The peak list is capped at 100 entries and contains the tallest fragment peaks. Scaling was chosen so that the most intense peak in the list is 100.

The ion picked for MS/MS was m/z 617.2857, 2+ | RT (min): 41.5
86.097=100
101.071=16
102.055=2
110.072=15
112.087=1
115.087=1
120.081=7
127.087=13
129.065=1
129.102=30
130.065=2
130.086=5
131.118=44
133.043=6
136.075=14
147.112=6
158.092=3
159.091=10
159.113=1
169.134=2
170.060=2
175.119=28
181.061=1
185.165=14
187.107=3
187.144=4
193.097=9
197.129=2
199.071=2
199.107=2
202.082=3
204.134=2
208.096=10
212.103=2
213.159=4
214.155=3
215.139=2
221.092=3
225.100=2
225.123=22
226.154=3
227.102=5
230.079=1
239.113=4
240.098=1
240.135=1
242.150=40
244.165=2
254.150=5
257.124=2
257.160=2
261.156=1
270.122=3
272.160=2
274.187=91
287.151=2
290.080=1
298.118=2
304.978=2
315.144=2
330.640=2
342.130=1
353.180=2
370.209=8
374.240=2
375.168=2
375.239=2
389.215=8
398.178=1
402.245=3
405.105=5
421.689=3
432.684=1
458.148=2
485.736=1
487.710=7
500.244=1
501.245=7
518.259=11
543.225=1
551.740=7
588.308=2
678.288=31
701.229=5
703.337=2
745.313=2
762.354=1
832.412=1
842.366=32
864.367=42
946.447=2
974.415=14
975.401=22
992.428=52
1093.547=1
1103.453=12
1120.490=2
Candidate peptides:
#1 LQQWC(+57.02)EDVR	0.99
Mods: carbamidomethylation on C5 | Molecular formula: C52H80N16O17S | Share of listed intensity explained: 64% | Bond coverage: 8 of 8 | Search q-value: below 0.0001 | Protein: 26S proteasome non-ATPase regulatory subunit 13 (DPMN_040898, A0A9D4CXK3) | Protein positions: 355-363 | Protein's organism: Dreissena polymorpha | Order not shown by the fragments: none
Ion assignments:
y1 175.119
y2 274.187
y3 389.215
y4 518.259
y5 678.288
y6 864.367
y6 2+ 432.684
y7 992.428
y8 1120.490
b2 242.150
b3 370.209
y1-NH3 158.092
y2-NH3 257.160
y4-H2O 500.244
y5-H2O 2+ 330.640
y7-H2O 974.415
y7-NH3 975.401
y7-H2O 2+ 487.710
y8-NH3 1103.453
y8-H2O 2+ 551.740
b2-NH3 225.123
b3-NH3 353.180
a2 214.155
int QQ 257.124
int QW-CO 287.151
int C(+57.02)E 290.080
int QW 315.144
int C(+57.02)ED 405.105
Imm-L/I 86.097
Imm-Q 101.071
Imm-E 102.055
Imm-R-NH3 112.087
Imm-C(cam) 133.043
Imm-W 159.091

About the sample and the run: Organism of origin: Dreissena polymorpha. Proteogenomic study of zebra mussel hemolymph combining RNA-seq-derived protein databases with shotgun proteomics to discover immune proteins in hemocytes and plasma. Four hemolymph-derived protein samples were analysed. Proteins run briefly into SDS-PAGE, excised as a single band, trypsin digested; peptides analysed by LC-MS/MS on a Q Exactive HF. Enzymatic digestion was performed using trypsin.